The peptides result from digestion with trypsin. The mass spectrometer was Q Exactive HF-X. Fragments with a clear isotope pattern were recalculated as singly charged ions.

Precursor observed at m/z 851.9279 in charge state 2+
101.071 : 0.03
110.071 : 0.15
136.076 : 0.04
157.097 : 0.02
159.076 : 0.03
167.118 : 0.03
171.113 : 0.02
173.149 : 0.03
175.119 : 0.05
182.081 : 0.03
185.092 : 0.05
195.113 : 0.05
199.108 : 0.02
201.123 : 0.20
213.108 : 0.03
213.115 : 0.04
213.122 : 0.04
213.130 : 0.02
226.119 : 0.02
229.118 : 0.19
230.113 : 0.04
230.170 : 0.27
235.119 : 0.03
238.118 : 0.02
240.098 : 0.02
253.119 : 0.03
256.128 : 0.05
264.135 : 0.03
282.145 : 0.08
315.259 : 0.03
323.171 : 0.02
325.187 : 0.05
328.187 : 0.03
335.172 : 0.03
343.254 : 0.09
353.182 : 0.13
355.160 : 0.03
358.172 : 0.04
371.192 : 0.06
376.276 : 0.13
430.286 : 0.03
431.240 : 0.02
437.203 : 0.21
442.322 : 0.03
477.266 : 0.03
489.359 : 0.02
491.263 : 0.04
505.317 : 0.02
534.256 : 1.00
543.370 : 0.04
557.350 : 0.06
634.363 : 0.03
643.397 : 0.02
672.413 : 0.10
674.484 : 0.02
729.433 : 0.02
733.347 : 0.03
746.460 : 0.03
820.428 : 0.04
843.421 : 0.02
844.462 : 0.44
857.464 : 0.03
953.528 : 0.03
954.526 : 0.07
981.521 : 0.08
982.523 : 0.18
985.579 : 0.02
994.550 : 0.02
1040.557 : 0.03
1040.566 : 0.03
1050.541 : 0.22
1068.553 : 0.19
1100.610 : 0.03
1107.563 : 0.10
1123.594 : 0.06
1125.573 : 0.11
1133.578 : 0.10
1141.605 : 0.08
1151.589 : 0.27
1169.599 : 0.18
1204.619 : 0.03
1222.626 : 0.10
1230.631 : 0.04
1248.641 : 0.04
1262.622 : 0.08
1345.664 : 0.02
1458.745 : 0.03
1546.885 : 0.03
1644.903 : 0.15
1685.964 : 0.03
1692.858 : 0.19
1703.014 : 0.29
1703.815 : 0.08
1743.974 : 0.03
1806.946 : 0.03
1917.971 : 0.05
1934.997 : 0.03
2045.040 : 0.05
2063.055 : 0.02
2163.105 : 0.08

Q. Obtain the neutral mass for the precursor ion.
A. 1701.841 Da [(m/z − 1.00728) × 2].

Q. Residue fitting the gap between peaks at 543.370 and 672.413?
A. It works out to 129.043, which fits glutamate (E) (residue mass 129.043).

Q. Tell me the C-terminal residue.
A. Y, tyrosine.

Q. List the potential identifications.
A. [TMT6plex]-LSLEGDHSTPPSAY
Est. probability: 99%

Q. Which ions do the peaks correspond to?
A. y1 = 182.081, y2 = 253.119, y4 = 437.203, y5 = 534.256, b1 = 343.254, b2 = 430.286, b3 = 543.370, b4 = 672.413, b5 = 729.433, b6 = 844.462, b7 = 981.521, b7++ = 491.263, b8 = 1068.553, b9 = 1169.599, b8-H2O = 1050.541, b9-H2O = 1151.589, b10-H2O = 1248.641, a1 = 315.259, a7 = 953.528, a8 = 1040.557, a9 = 1141.605, precursor-NH3++ = 843.421, int. PS-CO = 157.097, int. SA = 159.076, int. PP-CO = 167.118, int. TP-CO = 171.113, int. PS = 185.092, int. PP = 195.113, int. TP = 199.108, int. SL = 201.123, int. PSA-H2O = 238.118, int. PSA = 256.128, int. PPS-H2O = 264.135, int. PPS = 282.145, int. PPSA = 353.182, immonium H = 110.071, immonium Y = 136.076, cleaved tag = 230.170

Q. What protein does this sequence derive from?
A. Annexin A2 (ANXA2, P07355), residues 11 to 24 (shared; other genes: 1).

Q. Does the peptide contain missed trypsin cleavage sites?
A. The peptide contains none.

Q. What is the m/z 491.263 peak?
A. m/z 491.263 corresponds to b7++, i.e. the first 7 residues (LSLEGDH), charge 2+.

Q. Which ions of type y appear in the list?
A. y1, y2, y4 and y5.